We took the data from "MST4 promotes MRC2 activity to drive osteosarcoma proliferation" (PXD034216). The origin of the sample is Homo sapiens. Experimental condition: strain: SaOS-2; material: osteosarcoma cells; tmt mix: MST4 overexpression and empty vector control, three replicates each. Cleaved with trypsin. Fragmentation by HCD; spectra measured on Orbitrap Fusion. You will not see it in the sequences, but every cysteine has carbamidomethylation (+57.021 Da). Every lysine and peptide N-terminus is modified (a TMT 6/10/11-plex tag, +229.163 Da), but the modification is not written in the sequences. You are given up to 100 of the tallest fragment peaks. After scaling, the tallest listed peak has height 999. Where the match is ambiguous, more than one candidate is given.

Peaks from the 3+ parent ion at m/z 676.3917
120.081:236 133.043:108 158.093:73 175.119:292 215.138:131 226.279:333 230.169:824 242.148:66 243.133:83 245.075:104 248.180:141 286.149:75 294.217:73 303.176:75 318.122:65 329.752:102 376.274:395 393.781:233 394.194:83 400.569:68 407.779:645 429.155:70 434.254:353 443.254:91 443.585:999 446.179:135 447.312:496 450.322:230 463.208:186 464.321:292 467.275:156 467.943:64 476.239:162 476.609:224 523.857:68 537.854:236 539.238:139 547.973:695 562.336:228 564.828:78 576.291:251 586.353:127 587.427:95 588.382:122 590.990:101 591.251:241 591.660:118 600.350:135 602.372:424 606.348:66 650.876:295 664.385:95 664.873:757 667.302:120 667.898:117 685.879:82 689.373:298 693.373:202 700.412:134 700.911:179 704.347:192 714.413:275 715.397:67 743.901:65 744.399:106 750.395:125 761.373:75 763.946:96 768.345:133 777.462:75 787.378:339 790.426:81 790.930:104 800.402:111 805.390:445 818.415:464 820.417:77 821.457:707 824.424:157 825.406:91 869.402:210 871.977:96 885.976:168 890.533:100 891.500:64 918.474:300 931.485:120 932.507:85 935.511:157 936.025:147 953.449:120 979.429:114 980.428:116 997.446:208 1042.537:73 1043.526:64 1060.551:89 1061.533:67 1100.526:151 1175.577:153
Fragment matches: 376.274 y1; 447.312 y2; 562.336 y3; 693.373 y4; 824.424 y5; 953.449 y6; 1100.526 y7; 587.427 b1; 294.217 b1(2+); 407.779 b3(2+); 464.321 b4(2+); 537.854 b5(2+); 602.372 b6(2+); 667.898 b7(2+); 790.930 b9(2+); 120.081 imm. F; 230.169 tag ion
Best candidate: KVQIFEMMDAK (near certain)
Mods: only the fixed ones | Elemental formula: C83[13C]12H158N17[15N]3O23S2 | Calculated mass: 2026.1564 Da | Mass error: -1.5 ppm | Intensity explained: 25% | Backbone bonds with an ion: 9 of 10 | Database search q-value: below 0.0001 | Residues whose order the peaks leave open: V2-Q3